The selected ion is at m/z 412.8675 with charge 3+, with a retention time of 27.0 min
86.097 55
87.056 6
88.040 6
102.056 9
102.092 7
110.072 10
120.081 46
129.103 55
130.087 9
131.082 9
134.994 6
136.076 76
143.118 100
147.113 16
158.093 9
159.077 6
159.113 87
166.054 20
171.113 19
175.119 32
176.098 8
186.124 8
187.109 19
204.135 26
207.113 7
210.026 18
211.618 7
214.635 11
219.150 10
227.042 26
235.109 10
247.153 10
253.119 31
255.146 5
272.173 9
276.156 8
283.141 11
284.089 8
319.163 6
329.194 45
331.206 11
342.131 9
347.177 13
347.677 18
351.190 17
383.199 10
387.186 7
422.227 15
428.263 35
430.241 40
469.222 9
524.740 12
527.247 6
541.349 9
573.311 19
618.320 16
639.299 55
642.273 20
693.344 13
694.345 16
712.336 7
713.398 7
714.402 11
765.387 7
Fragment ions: 147.113 y1, 204.135 y2, 319.163 y3, 618.320 y6, 765.387 y7, 383.199 y7²⁺, 469.222 y9²⁺, 171.113 b2, 129.103 y1-H2O, 130.087 y1-NH3, 186.124 y2-H2O, 187.109 y2-NH3, 524.740 y10-H2O²⁺, 143.118 a2, 86.097 immonium L/I, 87.056 immonium N, 88.040 immonium D, 102.056 immonium E, 120.081 immonium F
Match: GIEGDFGNKDGK
Est. probability: 99%
Cleavages seen: 7 of 11
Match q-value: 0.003
Source protein: Manganese stabilising protein (PsbO, D8LG03)
Residues: 158-169
Protein's organism: Ectocarpus siliculosus
Specificity: one end was not made by the enzyme
Order not fixed by the main ion series: G1-I2, G4-D5, G7-K9

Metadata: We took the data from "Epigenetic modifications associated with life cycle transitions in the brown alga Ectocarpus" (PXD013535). In terms of species, the sample is from Ectocarpus siliculosus. The sample: strain: Ec32; material: histones from isolated nuclei; extract: acid-extracted histones, SDS-PAGE gel band, protease digest. Cleaved with trypsin. Note that the data were acquired on Q Exactive HF-X with HCD fragmentation.